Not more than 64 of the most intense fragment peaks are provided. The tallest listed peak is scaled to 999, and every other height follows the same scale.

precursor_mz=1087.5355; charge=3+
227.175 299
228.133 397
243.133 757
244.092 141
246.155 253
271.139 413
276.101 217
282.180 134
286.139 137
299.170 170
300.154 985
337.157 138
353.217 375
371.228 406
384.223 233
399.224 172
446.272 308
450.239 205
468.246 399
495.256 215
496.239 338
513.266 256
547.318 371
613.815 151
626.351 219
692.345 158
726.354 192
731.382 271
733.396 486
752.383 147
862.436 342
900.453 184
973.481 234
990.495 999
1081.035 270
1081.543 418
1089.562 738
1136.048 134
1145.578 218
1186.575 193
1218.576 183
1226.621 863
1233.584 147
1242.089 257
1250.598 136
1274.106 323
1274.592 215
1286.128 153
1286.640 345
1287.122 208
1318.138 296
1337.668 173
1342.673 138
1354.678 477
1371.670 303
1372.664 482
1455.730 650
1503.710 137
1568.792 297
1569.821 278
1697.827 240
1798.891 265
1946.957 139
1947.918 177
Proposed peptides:
- LEGVNLAQM(ox)QSQFTELTQHVQEWTSLAR | 99%
Formula: C141H222N40O47S
Error: -2.6 ppm
Explained intensity: 71%
Bonds covered: 20 of 27
Protein's organism: Nitrospira moscoviensis
Stretches of unproven order: L1-E2, A7-Q8, M9-Q10, S11-Q12, T14-E15, S25-L26, A27-R28
Fragment matches:
internal NL	228.133
b2+	243.133
y2+	246.155
internal GVN	271.139
internal QM(ox)	276.101
internal EGV	286.139
internal NLA	299.170
b3+	300.154
a4+	371.228
internal GVNL	384.223
b4+	399.224
y4+	446.272
b5-H2O+	495.256
b5-NH3+	496.239
b5+	513.266
y5+	547.318
y10++	613.815
b6+	626.351
y6+	733.396
y7+	862.436
y16++	973.481
y8+	990.495
y18++	1081.035
precursor-H2O+++	1081.543
y9+	1089.562
b20++	1136.048
y20-CH4SO++	1186.575
y20++	1218.576
y10+	1226.621
y21-NH3++	1274.106
y22-CH4SO++	1286.128
y22-CH4SO++ isotope	1286.640
y22++	1318.138
y11-NH3+	1337.668
y11+	1354.678
y12+	1455.730
y13+	1568.792
y15+	1798.891

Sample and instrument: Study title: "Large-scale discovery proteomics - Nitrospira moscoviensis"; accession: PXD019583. Biological source: Nitrospira moscoviensis. Sample conditions: run type: fraction series; strain: M-1; genome: NZ_CP011801.1; material: cells; medium: NOB mineral salts medium with nitrite; setting: membrane bioreactor, steady state; extract: soluble protein fraction, high pH reversed-phase fractionated; fraction: high pH fraction 8. Digestion was done with trypsin. Acquisition was done on Q Exactive.